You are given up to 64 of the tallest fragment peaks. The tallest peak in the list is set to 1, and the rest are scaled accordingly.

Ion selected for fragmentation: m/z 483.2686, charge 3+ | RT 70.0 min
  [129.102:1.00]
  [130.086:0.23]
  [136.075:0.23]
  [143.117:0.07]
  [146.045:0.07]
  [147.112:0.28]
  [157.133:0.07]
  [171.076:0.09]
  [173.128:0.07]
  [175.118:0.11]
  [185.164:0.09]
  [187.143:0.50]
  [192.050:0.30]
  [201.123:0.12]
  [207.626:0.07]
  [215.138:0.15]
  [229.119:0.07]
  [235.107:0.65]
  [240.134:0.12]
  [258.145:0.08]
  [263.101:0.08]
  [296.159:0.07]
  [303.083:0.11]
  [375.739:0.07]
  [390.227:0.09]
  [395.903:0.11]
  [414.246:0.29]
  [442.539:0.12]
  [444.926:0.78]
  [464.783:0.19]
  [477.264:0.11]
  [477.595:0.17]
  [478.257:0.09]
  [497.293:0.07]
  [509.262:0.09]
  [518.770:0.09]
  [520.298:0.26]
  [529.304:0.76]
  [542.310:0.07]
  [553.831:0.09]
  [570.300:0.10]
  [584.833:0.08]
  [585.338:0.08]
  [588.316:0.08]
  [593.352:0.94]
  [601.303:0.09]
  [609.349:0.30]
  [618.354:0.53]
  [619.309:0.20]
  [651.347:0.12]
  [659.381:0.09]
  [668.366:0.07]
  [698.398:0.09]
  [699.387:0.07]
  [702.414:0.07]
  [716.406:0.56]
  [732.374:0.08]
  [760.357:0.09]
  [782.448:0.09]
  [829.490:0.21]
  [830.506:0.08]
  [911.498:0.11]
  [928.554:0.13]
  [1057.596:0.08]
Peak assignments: 129.10 -> y1-H2O | 130.09 -> y1-NH3 | 147.11 -> y1 | 201.12 -> int EV-CO | 229.12 -> int EV | 235.11 -> a2 | 258.15 -> y2-H2O | 263.10 -> b2 | 395.90 -> y10+++ | 444.93 -> y11+++ | 464.78 -> y8++ | 477.26 -> p-H2O+++ | 477.60 -> p-NH3+++ | 520.30 -> y9-H2O++ | 529.30 -> y9++ | 584.83 -> y10-NH3++ | 585.34 -> y10-NH3++ 13C | 593.35 -> y10++ | 601.30 -> b5-H2O | 619.31 -> b5 | 651.35 -> b11++ | 659.38 -> y5 | 698.40 -> y6-H2O | 716.41 -> y6 | 829.49 -> y7 | 928.55 -> y8 | 1057.60 -> y9
Call: DFKEVIGNRIEK
Reliability: 0.99
Elemental formula: C64H106N18O20
Monoisotopic mass: 1446.7831 Da
Error: +0.6 ppm
Share of listed intensity explained: 61%
Bonds covered: 8 of 11
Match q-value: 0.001
Precursor neutral mass: 1446.784 Da
Residues the ladder does not order: N8-E11

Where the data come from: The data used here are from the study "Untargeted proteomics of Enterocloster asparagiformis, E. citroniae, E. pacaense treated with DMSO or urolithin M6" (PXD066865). Experimental condition: material: cell lysate; treatment: vehicle (DMSO); time: 4 h. The digest was prepared with trypsin. The measurements were made on Orbitrap Fusion.